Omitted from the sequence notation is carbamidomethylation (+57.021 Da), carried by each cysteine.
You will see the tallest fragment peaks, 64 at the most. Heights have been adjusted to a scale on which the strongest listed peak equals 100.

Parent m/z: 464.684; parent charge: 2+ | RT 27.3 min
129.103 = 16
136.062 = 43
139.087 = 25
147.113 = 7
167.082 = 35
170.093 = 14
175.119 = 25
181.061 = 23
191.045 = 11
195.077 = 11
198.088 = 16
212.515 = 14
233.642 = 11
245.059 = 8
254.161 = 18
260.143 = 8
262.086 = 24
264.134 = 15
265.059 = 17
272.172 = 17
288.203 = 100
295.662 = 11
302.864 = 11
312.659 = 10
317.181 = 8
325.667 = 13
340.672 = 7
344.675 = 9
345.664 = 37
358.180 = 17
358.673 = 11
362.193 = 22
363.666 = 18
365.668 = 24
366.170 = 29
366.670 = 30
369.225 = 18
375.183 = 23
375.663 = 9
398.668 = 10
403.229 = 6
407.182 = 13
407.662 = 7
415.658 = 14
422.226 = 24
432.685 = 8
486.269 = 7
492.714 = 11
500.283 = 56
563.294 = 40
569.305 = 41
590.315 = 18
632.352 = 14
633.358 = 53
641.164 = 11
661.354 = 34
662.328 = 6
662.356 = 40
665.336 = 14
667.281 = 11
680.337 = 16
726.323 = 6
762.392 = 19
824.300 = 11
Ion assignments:
| m/z | ion |
|---|---|
| 175.12 | y_1 +R |
| 288.20 | y_2 +L |
| 403.23 | y_3 +D |
| 500.28 | y_4 +P |
| 667.28 | y_5 +S(+79.97) |
| 407.66 | y_6^2 +M(+15.99) |
| 262.09 | b_2 +NM(+15.99) |
| 641.16 | b_5 +S(+79.97)PD |
| 569.31 | y_5-H3PO4 |
| 358.67 | y_6-H3PO4^2 |
| 375.66 | y_6-CH4SO^2 |
| 198.09 | b_2-CH4SO |
| 245.06 | b_2-NH3 |
| 432.69 | parent-CH4SO^2 |
Suggested sequence: NM(+15.99)S(+79.97)PDLR, 99%
Elemental formula: C33H58N11O16PS
Calculated mass: 927.3521 Da
Explained intensity: 27%
Bond coverage: 6 of 6
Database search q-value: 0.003
Protein match: Gamma-adducin (ADD3, Q9UEY8)
Protein positions: 40-46
Species: Homo sapiens
Stretches of unproven order: none

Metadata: The origin of the sample is Homo sapiens. Postmortem brain regions affected in the limbic stage of Alzheimer's disease (Braak III-IV) were compared with control brains by global proteomics, acetylation stoichiometry and phosphoproteomics. The regions are total hippocampus, CA1, entorhinal cortex and perirhinal cortex. Only 7 runs are deposited here, all from Alzheimer's disease tissue, mostly phosphoproteome runs. Conditions of this sample: material: brain tissue, entorhinal cortex; clinical group: Alzheimer's disease (Braak stage III-IV); extract: Fe(III)-IMAC phosphopeptide enrichment. The peptides come from proteins digested with trypsin. Setup: Q Exactive HF, HCD.